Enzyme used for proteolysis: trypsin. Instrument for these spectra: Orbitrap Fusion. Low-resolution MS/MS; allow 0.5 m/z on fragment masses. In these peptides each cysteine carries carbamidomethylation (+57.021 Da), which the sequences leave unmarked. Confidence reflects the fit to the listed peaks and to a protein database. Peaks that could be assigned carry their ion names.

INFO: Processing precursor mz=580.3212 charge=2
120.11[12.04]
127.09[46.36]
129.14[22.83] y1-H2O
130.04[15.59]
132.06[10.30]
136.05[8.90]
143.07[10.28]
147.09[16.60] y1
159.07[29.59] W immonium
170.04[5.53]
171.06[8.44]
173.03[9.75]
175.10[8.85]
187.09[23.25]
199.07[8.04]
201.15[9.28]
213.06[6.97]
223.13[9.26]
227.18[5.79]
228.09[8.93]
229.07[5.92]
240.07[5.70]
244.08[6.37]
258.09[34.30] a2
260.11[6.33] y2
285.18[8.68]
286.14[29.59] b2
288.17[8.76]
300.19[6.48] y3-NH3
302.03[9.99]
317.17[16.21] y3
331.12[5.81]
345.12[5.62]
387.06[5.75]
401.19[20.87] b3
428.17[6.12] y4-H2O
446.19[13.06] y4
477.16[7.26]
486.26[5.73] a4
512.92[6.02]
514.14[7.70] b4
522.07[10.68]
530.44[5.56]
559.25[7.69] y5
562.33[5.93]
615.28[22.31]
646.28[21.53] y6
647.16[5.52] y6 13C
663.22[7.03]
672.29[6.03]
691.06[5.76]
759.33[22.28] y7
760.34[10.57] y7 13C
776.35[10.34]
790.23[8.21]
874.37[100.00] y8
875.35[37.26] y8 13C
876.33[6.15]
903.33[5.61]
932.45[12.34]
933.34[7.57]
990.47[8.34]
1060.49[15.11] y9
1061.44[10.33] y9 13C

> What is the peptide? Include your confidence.
1. VWDLSLEGIK: secure, 99%

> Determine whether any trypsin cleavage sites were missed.
Zero missed sites.

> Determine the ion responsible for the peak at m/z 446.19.
m/z 446.19 is due to y4, that is, the last 4 residues (EGIK), charge 1+.

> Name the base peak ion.
At m/z 874.37: y8, corresponding to the last 8 residues (DLSLEGIK), charge 1+.